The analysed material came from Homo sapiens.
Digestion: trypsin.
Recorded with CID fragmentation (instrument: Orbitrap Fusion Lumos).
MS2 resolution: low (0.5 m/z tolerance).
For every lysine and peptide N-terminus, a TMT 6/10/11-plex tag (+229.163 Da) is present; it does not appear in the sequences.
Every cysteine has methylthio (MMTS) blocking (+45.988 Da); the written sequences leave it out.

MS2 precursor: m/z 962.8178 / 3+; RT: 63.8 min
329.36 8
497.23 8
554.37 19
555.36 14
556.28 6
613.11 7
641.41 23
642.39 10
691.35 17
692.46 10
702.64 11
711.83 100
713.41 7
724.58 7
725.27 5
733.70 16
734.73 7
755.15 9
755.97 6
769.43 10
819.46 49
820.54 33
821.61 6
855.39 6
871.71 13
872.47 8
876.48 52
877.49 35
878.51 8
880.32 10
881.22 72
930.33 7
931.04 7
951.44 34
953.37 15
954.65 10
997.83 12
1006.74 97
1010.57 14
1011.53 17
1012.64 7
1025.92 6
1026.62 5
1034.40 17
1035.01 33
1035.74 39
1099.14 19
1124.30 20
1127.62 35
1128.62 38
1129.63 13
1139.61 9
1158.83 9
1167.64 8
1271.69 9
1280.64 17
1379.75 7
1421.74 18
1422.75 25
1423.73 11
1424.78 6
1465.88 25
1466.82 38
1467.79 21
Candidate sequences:
#1 GFSGLQGPPGPPGSPGEQGPSGASGPAGPR, strong
Chemical formula: C122[13C]4H193N36[15N]O41; Calculated monoisotopic mass: 2885.4259 Da; Error: +2.0 ppm; Explained intensity: 42%; Bonds covered: 13 of 29; Organism: Homo sapiens; Observed mass: 2885.432 Da; Order taken from the database: G1-L5, P8-G10, P11-G13, P15-Q18, P20-S21, G22-A23, P26-A27, G28-R30
What each peak is:
711.83,y16^2+
876.48,b7
819.46,b6
1127.62,b10
877.49,b7 isotope
820.54,b6 isotope
1465.88,b14
641.41,y7
554.37,y6
1421.74,y16
691.35,b5
1034.40,y24^2+
953.37,y11
1010.57,y12
880.32,y20^2+
769.43,y9
642.39,y7 isotope
692.46,b5 isotope
755.15,y17^2+
329.36,y3
497.23,y5